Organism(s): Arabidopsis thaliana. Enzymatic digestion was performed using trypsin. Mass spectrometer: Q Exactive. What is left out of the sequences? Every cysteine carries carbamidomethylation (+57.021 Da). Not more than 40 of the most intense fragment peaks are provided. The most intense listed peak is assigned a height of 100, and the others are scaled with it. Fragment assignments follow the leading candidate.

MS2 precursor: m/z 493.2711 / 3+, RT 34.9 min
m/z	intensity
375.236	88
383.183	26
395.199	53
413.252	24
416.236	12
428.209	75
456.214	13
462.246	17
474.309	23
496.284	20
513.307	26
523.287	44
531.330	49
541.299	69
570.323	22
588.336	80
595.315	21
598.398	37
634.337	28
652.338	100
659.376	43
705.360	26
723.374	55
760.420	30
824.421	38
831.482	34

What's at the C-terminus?
K, lysine.

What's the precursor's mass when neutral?
From (m/z − 1.00728) × 3 we get 1476.791 Da.

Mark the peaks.
y3 = 395.20, b4 = 428.21, a5 = 513.31, b5-H2O = 523.29, b5 = 541.30, y6-CH4SO = 588.34, y5 = 595.32, y6 = 652.34, y7-CH4SO = 659.38, y7-H2O = 705.36, y7 = 723.37, y8-CH4SO = 760.42, y8 = 824.42

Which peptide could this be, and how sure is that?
{"QADLILTAGTVTM(+15.99)K": "near certain"}

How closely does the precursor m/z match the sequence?
Compared with the calculated m/z (493.2692), the error amounts to +3.8 ppm.

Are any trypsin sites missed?
No site was missed.

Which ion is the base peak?
At m/z 652.338: y6, corresponding to the last 6 residues (GTVTMK), charge 1+.

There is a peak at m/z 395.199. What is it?
m/z 395.199 corresponds to y3, i.e. the last 3 residues (TMK), charge 1+.